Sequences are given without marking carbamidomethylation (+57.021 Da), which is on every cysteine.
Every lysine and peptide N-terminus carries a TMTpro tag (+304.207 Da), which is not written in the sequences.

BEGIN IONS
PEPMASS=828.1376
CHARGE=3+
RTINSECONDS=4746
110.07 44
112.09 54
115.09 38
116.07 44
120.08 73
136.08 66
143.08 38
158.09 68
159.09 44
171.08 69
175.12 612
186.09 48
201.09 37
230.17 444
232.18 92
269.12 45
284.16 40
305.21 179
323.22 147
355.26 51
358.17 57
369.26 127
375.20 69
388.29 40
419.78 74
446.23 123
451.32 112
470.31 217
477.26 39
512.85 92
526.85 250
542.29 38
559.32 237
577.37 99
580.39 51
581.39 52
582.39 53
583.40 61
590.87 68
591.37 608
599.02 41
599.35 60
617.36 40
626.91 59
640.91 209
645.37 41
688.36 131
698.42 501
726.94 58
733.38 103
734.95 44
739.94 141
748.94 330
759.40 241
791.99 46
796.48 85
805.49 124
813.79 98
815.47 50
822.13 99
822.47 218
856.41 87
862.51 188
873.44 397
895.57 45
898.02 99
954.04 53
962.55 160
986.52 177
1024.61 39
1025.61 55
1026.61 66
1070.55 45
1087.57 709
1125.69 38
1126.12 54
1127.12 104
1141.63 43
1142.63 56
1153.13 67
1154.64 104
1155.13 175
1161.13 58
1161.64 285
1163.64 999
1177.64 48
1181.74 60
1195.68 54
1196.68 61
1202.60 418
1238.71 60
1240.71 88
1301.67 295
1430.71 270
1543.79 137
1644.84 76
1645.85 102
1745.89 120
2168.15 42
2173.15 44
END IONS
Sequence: KTTLQ(+0.98)VDTLNAELAAER (confident, 99%)
Modifications: deamidation on Q5 | Intensity explained: 64% | Cleavages seen: 15 of 16 | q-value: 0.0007 | Protein match: Myosin-10 (MYH10, P35580) | Species: Homo sapiens | Neutral mass: 2481.391 Da
Marked peaks:
- immonium R-NH3, 112.09
- internal-AA-CO, 115.09
- internal-AA, 143.08
- y1-NH3, 158.09
- y1, 175.12
- internal-NA, 186.09
- internal-AE, 201.09
- cleaved tag, 305.21
- y3-NH3, 358.17
- b1^2, 369.26
- y3, 375.20
- b2^2, 419.78
- y4, 446.23
- b3^2, 470.31
- b4^2, 526.85
- y5-NH3, 542.29
- y5, 559.32
- b5^2, 591.37
- b6^2, 640.91
- y6, 688.36
- b7^2, 698.42
- b8-H2O^2, 739.94
- b8^2, 748.94
- y7, 759.40
- b9-H2O^2, 796.48
- b9^2, 805.49
- precursor-H2O^3, 822.13
- precursor-NH3^3, 822.47
- y8-NH3, 856.41
- b10^2, 862.51
- y8, 873.44
- b11^2, 898.02
- b12-NH3^2, 954.04
- b12^2, 962.55
- y9, 986.52
- y10-NH3, 1070.55
- y10, 1087.57
- b16^2, 1154.64
- b16^2 isotope, 1155.13
- b5, 1181.74
- y11, 1202.60
- y12, 1301.67
- y13, 1430.71
- y14, 1543.79
- y15, 1644.84
- y15 isotope, 1645.85
- y16, 1745.89

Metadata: The sample under study is from Homo sapiens. Digestion was done with trypsin. MS/MS on Orbitrap Exploris 480, fragmentation by HCD.